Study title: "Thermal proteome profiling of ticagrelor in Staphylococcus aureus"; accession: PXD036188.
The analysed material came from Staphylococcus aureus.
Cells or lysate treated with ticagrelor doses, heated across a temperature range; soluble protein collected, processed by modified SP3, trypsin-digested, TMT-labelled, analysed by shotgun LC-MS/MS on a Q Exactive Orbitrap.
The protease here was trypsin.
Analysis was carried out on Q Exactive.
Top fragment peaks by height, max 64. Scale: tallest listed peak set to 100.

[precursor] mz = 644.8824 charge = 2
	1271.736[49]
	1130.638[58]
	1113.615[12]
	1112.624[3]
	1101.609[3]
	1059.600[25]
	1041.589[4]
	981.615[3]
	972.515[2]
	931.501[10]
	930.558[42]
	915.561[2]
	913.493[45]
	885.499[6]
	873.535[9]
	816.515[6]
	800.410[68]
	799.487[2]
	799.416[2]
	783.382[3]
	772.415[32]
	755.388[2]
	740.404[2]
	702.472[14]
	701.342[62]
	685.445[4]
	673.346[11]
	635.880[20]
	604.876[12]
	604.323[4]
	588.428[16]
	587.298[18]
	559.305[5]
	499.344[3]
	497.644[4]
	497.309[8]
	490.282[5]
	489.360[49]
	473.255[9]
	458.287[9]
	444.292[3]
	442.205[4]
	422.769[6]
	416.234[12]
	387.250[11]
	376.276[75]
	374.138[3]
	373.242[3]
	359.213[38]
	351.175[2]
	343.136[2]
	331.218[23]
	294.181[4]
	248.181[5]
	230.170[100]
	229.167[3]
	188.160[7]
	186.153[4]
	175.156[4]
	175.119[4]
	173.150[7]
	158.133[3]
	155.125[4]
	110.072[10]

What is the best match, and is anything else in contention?
[+229.1629]-EGGNNVIK[+229.1629]
Est. probability: 0.99
Lower-ranked matches: none in contention

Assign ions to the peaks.
whole tag 230.170
a1 331.218
int. GGNN 343.136
b1 359.213
y1 376.276
b2 416.234
b3 473.255
y2 489.360
a4 559.305
b4 587.298
y3 588.428
prec-H2O²⁺ 635.880
a5 673.346
y4-NH3 685.445
b5 701.342
y4 702.472
a6 772.415
b6-NH3 783.382
y5-NH3 799.487
b6 800.410
y5 816.515
y6 873.535
a7 885.499
b7 913.493
y7 930.558

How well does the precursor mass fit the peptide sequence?
The m/z calculates to 644.8849, so the error is -3.9 ppm.

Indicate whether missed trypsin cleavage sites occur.
There are none.

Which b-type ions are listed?
b1, b2, b3, b4, b5, b6 and b7.

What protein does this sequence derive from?
Beta sliding clamp (dnaN, P0A024), residues 284 to 291 (not unique: other genes encoding it, 1).